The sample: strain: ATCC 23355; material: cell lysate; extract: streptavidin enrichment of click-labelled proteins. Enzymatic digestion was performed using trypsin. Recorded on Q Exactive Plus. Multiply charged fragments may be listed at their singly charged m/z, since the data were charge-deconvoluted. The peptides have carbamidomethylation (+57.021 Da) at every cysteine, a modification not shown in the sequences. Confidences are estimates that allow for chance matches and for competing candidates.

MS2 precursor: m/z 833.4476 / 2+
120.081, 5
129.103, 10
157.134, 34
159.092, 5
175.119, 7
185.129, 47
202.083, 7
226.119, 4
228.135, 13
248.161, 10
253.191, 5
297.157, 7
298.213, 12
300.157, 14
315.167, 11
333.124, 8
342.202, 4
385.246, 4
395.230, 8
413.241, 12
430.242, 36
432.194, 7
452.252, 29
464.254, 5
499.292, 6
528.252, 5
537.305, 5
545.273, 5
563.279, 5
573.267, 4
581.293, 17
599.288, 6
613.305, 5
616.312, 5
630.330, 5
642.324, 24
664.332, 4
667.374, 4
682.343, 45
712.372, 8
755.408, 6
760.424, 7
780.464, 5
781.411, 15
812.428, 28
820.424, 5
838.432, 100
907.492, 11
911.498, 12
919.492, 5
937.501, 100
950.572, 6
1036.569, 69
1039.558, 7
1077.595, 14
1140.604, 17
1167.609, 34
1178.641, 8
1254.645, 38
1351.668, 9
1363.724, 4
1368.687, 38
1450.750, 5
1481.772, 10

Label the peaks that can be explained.
- 937.50: y9
- 838.43: y8
- 1036.57: y10
- 185.13: b2
- 682.34: y6
- 1254.65: y12
- 1368.69: y13
- 157.13: a2
- 1167.61: y11
- 452.25: y4
- 581.29: y5
- 781.41: y7
- 228.14: internal-LN
- 298.21: b3
- 315.17: internal-LNS
- 129.10: y1-H2O
- 248.16: y2
- 1481.77: y14
- 1351.67: y13-NH3
- 395.23: y3
- 333.12: internal-NSM
- 712.37: b7-NH3
- 202.08: internal-NS
- 297.16: internal-LNS-H2O
- 432.19: internal-NSMV
- 499.29: b5
- 613.31: b6-NH3
- 820.42: y8-H2O
- 563.28: y5-H2O
- 120.08: imm(F)
- 919.49: y9-H2O
- 630.33: b6
- 664.33: y6-H2O

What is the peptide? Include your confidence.
1. ALLNSMVVGVTEGFTK (confidence 99%)

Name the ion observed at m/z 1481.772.
The m/z 1481.772 peak is y14, meaning the last 14 residues (LNSMVVGVTEGFTK), charge 1+.